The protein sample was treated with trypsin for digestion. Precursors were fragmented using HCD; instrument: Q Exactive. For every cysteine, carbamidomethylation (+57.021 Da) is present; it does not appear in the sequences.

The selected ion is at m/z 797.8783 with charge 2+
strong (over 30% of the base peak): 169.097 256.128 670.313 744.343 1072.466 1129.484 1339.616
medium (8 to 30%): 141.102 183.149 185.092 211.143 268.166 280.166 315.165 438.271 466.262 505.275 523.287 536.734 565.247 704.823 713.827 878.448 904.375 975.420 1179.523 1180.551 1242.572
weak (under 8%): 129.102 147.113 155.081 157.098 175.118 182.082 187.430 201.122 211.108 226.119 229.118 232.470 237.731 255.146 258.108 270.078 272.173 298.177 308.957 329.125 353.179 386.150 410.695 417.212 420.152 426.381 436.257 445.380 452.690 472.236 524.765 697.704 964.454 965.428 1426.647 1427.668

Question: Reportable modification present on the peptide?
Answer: Modifications to report: none.

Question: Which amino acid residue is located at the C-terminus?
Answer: Arginine, R.

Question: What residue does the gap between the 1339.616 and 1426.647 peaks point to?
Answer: The distance between the peaks is 87.031, which fits the residue mass of serine (S), 87.032.

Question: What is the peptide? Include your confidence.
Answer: PASPLGPACPSAGCPR, probability 99%

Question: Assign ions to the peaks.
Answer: 1129.484 (y11+); 1072.466 (y10+); 744.343 (y7+); 670.313 (y13++); 256.128 (b3+); 1339.616 (y13+); 169.097 (b2+); 183.149 (internal-PL-CO); 904.375 (y8+); 1242.572 (y12+); 565.247 (y11++); 523.287 (b6+); 713.827 (y14++); 536.734 (y10++); 505.275 (b6-H2O+); 268.166 (internal-PLG); 280.166 (internal-SPL-H2O); 704.823 (y14-H2O++); 975.420 (y9+); 185.092 (internal-SP); 438.271 (a5+); 466.262 (b5+); 141.102 (a2+); 211.143 (internal-PL); 226.119 (internal-GPA); 386.150 (internal-GPAC); 298.177 (internal-SPL); 452.690 (y8++); 1426.647 (y14+); 272.173 (y2+); 329.125 (internal-PAC); 157.098 (internal-SP-CO); 175.118 (y1+); 436.257 (internal-PLGPA); 255.146 (y2-NH3+); 353.179 (b4+); 155.081 (internal-GP)